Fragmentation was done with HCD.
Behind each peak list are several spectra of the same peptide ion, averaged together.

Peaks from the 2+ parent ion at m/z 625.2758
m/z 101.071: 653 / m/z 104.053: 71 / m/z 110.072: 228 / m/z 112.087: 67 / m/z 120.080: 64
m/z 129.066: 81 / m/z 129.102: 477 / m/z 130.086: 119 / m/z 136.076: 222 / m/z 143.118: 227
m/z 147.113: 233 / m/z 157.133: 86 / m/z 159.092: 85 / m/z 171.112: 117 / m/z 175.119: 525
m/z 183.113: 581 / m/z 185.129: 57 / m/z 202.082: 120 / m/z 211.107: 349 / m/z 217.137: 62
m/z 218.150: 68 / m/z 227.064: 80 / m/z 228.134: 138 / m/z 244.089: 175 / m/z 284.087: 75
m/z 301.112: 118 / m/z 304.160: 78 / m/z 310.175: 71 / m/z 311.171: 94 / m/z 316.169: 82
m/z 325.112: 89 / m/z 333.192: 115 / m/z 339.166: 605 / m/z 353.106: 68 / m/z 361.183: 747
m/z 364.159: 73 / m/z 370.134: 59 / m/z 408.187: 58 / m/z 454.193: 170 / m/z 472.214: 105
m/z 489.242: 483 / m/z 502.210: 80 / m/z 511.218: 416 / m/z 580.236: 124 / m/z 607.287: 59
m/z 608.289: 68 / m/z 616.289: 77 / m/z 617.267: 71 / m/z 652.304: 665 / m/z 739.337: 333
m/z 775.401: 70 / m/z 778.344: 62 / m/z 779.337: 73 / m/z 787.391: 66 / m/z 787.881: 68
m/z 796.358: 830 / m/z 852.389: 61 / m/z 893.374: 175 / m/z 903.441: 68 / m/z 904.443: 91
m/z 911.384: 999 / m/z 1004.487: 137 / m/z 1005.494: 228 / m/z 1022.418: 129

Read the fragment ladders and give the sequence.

With m/z 625.2758 and charge 2+, the precursor has a neutral mass of 1248.537 Da.

y series read C-terminus first; origin at water plus a proton (19.018):
y1 175.119: +156.101 = R
y2 304.160: +129.041 = E
y3 361.183: +57.023 = G
y4 489.242: +128.059 = Q
y5 652.304: +163.062 = Y
y6 739.337: +87.033 = S
y7 796.358: +57.021 = G
y8 911.384: +115.026 = D
From: last y ion; to: whole peptide (MH+); difference: 338.16 = an unread stretch

b ladder, starting at 1.007 for a proton, read from the N-terminus:
b 211.107: +210.100 = an unread stretch
b 339.166: +128.059 = Q
b 454.193: +115.027 = D
b 511.218: +57.025 = G

From these steps alone: <gap 210.100>QDGSYQGER.

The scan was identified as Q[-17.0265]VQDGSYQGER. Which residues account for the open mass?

210.100: Q[-17.0265]V, 210.100 by calculation
Total: 1248.537 Da calculated, 1248.537 Da from the precursor.

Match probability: 99%
Interpreted peaks: 101.071 immonium Q | 112.087 immonium R-NH3 | 136.076 immonium Y | 175.119 y1 | 183.113 a2 | 211.107 b2 | 228.134 internal-VQ | 244.089 internal-QD | 301.112 internal-QDG | 304.160 y2 | 311.171 a3 | 339.166 b3 | 361.183 y3 | 454.193 b4 | 472.214 y4-NH3 | 489.242 y4 | 511.218 b5 | 580.236 b6-H2O | 652.304 y5 | 739.337 y6 | 778.344 y7-H2O | 779.337 y7-NH3 | 796.358 y7 | 893.374 y8-H2O | 911.384 y8 | 1022.418 y9-NH3